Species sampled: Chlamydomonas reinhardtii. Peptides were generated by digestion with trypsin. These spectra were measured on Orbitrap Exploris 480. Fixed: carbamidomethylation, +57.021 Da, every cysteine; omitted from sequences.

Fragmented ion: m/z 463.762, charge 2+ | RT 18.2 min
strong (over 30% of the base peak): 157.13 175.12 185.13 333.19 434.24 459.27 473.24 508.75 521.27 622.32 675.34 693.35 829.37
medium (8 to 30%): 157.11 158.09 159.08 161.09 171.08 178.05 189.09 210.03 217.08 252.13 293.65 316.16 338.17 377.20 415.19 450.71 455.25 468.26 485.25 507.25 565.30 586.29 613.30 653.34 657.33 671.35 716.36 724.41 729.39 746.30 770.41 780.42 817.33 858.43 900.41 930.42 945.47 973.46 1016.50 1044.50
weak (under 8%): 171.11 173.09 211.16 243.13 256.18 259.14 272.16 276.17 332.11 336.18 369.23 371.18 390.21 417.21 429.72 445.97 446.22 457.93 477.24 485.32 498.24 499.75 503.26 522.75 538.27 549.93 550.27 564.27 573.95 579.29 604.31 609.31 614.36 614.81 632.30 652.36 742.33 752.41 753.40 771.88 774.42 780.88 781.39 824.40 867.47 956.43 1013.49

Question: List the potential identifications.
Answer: RVPDANVR
Conf.: 98%

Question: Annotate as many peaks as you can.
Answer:
ion	m/z
y1	175.12
y4	459.27
y6	671.35
y6++	336.18
y7	770.41
b2	256.18
b4	468.26
b6	653.34
b7	752.41
y1-H2O	157.11
y1-NH3	158.09
y7-NH3++	377.20
a7	724.41
prec-NH3++	455.25